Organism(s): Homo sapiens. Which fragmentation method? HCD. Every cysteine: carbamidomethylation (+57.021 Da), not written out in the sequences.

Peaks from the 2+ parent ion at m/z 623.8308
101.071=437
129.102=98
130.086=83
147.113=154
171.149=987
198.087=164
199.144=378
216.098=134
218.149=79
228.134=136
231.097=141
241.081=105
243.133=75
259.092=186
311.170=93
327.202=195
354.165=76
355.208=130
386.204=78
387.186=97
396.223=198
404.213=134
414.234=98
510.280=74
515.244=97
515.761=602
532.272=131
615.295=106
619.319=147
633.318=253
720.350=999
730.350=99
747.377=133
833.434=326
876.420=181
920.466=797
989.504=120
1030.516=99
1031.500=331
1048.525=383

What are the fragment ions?
y1 +K 147.11, y3 +QE 404.21, y4 +Q 532.27, y5 +T 633.32, y6 +S 720.35, y7 +I 833.43, y8 +S 920.47, y9 +Q 1048.53, b2 +VV 199.14, b3 +Q 327.20, b4 +S 414.23, y1-H2O 129.10, y1-NH3 130.09, y3-H2O 386.20, y3-NH3 387.19, y4-NH3 515.24, y9-H2O 1030.52, y9-NH3 1031.50, y9-H2O²⁺ 515.76, b4-H2O 396.22, a2 171.15, internal QS-H2O 198.09, internal QS 216.10, internal VQ 228.13, immonium Q 101.07

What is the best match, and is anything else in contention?
VVQSISTQQEK
Conf.: highly likely

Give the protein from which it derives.
ATP synthase peripheral stalk subunit b, mitochondrial (ATP5PB, P24539), residues 223 to 233.

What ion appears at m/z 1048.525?
mz=1048.525; ion=y9; description=the last 9 residues (QSISTQQEK), charge 1+